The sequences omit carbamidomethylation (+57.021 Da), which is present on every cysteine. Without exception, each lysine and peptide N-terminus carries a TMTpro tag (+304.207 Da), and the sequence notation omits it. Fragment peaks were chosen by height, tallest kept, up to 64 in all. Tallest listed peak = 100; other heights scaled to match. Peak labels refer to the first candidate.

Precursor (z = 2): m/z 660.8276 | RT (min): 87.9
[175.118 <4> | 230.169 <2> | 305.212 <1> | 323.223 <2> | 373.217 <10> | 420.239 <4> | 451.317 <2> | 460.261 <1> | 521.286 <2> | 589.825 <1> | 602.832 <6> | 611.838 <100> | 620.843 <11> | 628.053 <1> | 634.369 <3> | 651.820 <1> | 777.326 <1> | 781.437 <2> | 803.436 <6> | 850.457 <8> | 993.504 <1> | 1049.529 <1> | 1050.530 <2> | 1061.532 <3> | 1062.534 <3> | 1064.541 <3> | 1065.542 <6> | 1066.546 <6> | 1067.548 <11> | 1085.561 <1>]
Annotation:
- y1, 175.118
- intact tag, 305.212
- y3, 373.217
- b1, 420.239
- b2, 521.286
- parent-H3PO4 2+, 611.838
- b3, 634.369
- parent-H2O 2+, 651.820
- b4, 781.437
- y7-H3PO4, 803.436
- b5-H3PO4, 850.457
Peptide candidates: {"DTLFS[+79.9663]PTR": 0.99}
Modified residues: phosphorylation on S5
Formula: C49[13C]7H91N12[15N]2O20P
Calculated mass: 1319.6447 Da
Share of listed intensity explained: 68%
Cleavages seen: 6 of 7
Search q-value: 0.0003
Observed mass: 1319.641 Da
Residues the ladder does not order: P6-T7

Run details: Sample details: fraction: 6. Cleaved with trypsin. The method of fragmentation was HCD.